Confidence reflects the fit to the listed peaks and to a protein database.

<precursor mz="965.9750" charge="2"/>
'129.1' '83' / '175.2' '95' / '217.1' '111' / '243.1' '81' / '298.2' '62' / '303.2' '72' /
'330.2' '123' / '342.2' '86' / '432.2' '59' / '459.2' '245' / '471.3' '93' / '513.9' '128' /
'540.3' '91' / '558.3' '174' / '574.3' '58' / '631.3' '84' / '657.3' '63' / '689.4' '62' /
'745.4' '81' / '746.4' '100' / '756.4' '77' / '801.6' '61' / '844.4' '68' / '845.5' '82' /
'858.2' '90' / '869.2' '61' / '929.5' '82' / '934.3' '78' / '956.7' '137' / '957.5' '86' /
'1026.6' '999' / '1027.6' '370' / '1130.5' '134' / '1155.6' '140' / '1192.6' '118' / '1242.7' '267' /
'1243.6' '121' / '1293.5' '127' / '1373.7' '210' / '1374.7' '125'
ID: SEIEVMSEPPEEKVTAR
P(correct): 0.99
Modifications: none
Elemental formula: C81H135N21O31S
Protein's organism: Mus musculus
Precursor neutral mass: 1929.935 Da
Order not shown by the fragments: S1-E2, P10-E12, K13-A16
Peaks accounted for:
'129.1' '83' <?> / '175.2' '95' <y1> / '217.1' '111' <b2> / '243.1' '81' <?> / '298.2' '62' <?> / '303.2' '72' <?> /
'330.2' '123' <b3> / '342.2' '86' <?> / '432.2' '59' <?> / '459.2' '245' <b4> / '471.3' '93' <?> / '513.9' '128' <y9²⁺> /
'540.3' '91' <b5-H2O> / '558.3' '174' <b5> / '574.3' '58' <y5> / '631.3' '84' <?> / '657.3' '63' <?> / '689.4' '62' <b6> /
'745.4' '81' <?> / '746.4' '100' <?> / '756.4' '77' <?> / '801.6' '61' <y14²⁺> / '844.4' '68' <?> / '845.5' '82' <?> /
'858.2' '90' <y15²⁺> / '869.2' '61' <?> / '929.5' '82' <y8> / '934.3' '78' <?> / '956.7' '137' <?> / '957.5' '86' <?> /
'1026.6' '999' <y9> / '1027.6' '370' <y9+i> / '1130.5' '134' <?> / '1155.6' '140' <y10> / '1192.6' '118' <?> / '1242.7' '267' <y11> /
'1243.6' '121' <y11+i> / '1293.5' '127' <?> / '1373.7' '210' <y12> / '1374.7' '125' <y12+i>

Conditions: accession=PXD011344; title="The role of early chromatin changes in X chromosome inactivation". The biological source of the sample is Mus musculus. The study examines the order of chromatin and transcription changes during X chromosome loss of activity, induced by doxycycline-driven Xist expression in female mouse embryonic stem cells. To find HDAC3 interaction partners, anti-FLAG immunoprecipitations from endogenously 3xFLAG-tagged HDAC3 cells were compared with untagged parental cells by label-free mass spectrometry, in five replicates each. Recorded for this sample: strain: TX1072 female embryonic stem cell line or derived clone; material: embryonic stem cell nuclear extract; extract: anti-FLAG immunoprecipitation, on-bead digest. Protein cleavage by trypsin. Tandem mass spectra were obtained on Orbitrap Fusion by means of HCD fragmentation. Fragment m/z values are accurate only to about 0.5.